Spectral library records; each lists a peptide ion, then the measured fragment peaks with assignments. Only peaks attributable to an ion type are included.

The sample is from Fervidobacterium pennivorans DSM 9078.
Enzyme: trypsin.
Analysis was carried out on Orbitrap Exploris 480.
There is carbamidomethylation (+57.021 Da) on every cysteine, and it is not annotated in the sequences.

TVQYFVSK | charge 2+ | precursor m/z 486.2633
(120.081, 20.8) [imm F]
(129.102, 26.3) [y1-H2O]
(130.086, 3.7) [y1-NH3]
(136.075, 7.9) [imm Y]
(147.112, 9.2) [y1]
(173.129, 100.0) [a2]
(201.124, 12.3) [b2]
(216.135, 3.3) [y2-H2O]
(234.144, 18.8) [y2]
(333.213, 8.8) [y3]
(377.199, 4.0) [y6-H2O++]
(439.197, 10.4) [int(QYF)]
(480.281, 9.1) [y4]
(538.263, 2.1) [int(VQYF)]
(643.345, 10.7) [y5]
(753.390, 6.5) [y6-H2O]
(754.381, 15.4) [y6-NH3]
(771.400, 14.9) [y6]
Confidence in the match: very strong

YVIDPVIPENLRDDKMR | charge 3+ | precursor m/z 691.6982
(136.076, 43.5) [imm Y]
(169.133, 7.1) [int(PV-CO)]
(175.119, 8.0) [y1]
(197.128, 13.9) [int(PV)]
(201.123, 2.9) [int(ID-CO)]
(229.118, 2.5) [int(ID)]
(235.144, 59.5) [a2]
(263.139, 31.9) [b2]
(310.212, 2.7) [int(PVI)]
(312.155, 3.8) [int(DPV)]
(328.186, 1.8) [int(VID)]
(376.221, 1.4) [b3]
(425.240, 2.5) [int(VIDP)]
(434.254, 11.0) [y3]
(491.252, 2.2) [b4]
(524.270, 2.6) [y8++]
(549.281, 4.7) [y4]
(628.804, 2.8) [y10-NH3++]
(637.319, 18.8) [y10++]
(693.861, 9.8) [y11++]
(743.395, 6.3) [y12++]
(782.919, 2.5) [y13-H2O++]
(783.412, 6.5) [y13-NH3++]
(791.921, 100.0) [y13++]
(811.413, 1.4) [b14-H2O++]
(840.927, 3.3) [y14-NH3++]
(849.436, 15.4) [y14++]
(897.457, 1.8) [y15-NH3++]
(905.978, 18.6) [y15++]
(955.511, 1.8) [y16++]
(1253.673, 2.1) [b11]
(1256.606, 6.7) [y10-NH3]
(1273.628, 3.2) [y10]
Confidence in the match: very strong

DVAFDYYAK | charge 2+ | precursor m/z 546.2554
(120.081, 18.9) [imm F]
(129.102, 39.7) [y1-H2O]
(130.086, 7.2) [y1-NH3]
(136.076, 21.1) [imm Y]
(143.118, 3.4) [int(VA-CO)]
(147.113, 17.6) [y1]
(171.113, 4.7) [int(VA)]
(187.108, 100.0) [a2]
(191.117, 5.1) [int(AF-CO)]
(200.139, 2.9) [y2-H2O]
(215.102, 26.1) [b2]
(218.150, 8.8) [y2]
(219.113, 3.8) [int(AF)]
(258.144, 14.0) [a3]
(263.102, 2.7) [int(FD)]
(286.140, 4.2) [b3]
(334.139, 12.0) [int(AFD)]
(381.211, 8.8) [y3]
(426.166, 3.6) [int(FDY)]
(442.158, 3.6) [int(DYY)]
(497.202, 4.0) [int(AFDY)]
(544.277, 9.1) [y4]
(659.304, 8.9) [y5]
(806.368, 9.4) [y6]
(877.405, 22.6) [y7]
Confidence in the match: very strong

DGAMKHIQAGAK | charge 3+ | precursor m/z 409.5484
(129.102, 100.0) [y1-H2O]
(130.086, 22.5) [y1-NH3]
(145.061, 10.8) [a2]
(147.113, 31.0) [y1]
(173.056, 18.3) [b2]
(218.150, 3.0) [y2]
(244.094, 6.8) [b3]
(275.175, 4.0) [y3]
(294.181, 3.5) [y6++]
(346.210, 10.1) [y4]
(362.709, 8.6) [y7++]
(371.205, 3.8) [y11+++]
(371.540, 4.1) [y11+++ isotope]
(426.757, 5.0) [y8++]
(457.242, 7.9) [y5-NH3]
(474.268, 6.7) [y5]
(492.277, 6.1) [y9++]
(527.797, 3.6) [y10++]
(556.306, 4.3) [y11++]
(587.351, 9.0) [y6]
(622.277, 8.0) [b6-H2O]
(724.409, 12.5) [y7]
Confidence in the match: very strong

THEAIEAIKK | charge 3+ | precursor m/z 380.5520
(129.102, 100.0) [y1-H2O]
(130.086, 27.8) [y1-NH3]
(147.113, 44.2) [y1]
(239.114, 5.4) [b2]
(275.207, 8.1) [y2]
(285.685, 4.2) [y5-H2O++]
(368.154, 6.4) [b3]
(439.192, 13.8) [b4]
(459.335, 3.6) [y4]
(552.275, 4.3) [b5]
(570.362, 3.2) [y5-H2O]
(588.371, 5.9) [y5]
Confidence in the match: very strong